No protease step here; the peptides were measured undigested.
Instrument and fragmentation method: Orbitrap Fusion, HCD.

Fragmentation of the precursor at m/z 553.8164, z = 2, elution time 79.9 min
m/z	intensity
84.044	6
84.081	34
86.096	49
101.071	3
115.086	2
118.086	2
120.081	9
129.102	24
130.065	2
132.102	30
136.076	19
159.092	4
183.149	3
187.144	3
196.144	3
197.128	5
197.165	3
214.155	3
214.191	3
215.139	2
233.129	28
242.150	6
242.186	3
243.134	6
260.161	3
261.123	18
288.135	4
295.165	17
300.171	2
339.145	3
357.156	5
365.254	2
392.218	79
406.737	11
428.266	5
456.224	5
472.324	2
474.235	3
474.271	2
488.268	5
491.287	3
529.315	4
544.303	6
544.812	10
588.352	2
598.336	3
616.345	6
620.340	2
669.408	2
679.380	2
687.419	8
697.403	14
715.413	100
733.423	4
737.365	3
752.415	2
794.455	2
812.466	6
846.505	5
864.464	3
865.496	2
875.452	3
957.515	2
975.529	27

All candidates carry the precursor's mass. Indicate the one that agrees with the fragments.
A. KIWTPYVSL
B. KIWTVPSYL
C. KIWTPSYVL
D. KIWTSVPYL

Which one? D, KIWTSVPYL. b and y ions that find a matching peak: 6 for A, 9 for B, 6 for C and 13 for D.

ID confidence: 99%
Annotation:
  715.413 b6+
  392.218 y3+
  86.096 immonium L/I
  84.081 immonium K-NH3
  132.102 y1+
  233.129 internal PY-CO
  975.529 b8+
  136.076 immonium Y
  261.123 internal PY
  295.165 y2+
  697.403 b6-H2O+
  406.737 b7++
  544.812 p-H2O++
  687.419 a6+
  812.466 b7+
  616.345 b5+
  428.266 b3+
  488.268 b8++
  197.128 internal VP
  159.092 immonium W
  529.315 b4+
  288.135 internal WT
  491.287 y4+
  598.336 b5-H2O+
  214.191 a2+
  242.186 b2+
  474.235 internal WTSV
  957.515 b8-H2O+
  588.352 a5+
  300.171 internal IW
  794.455 b7-H2O+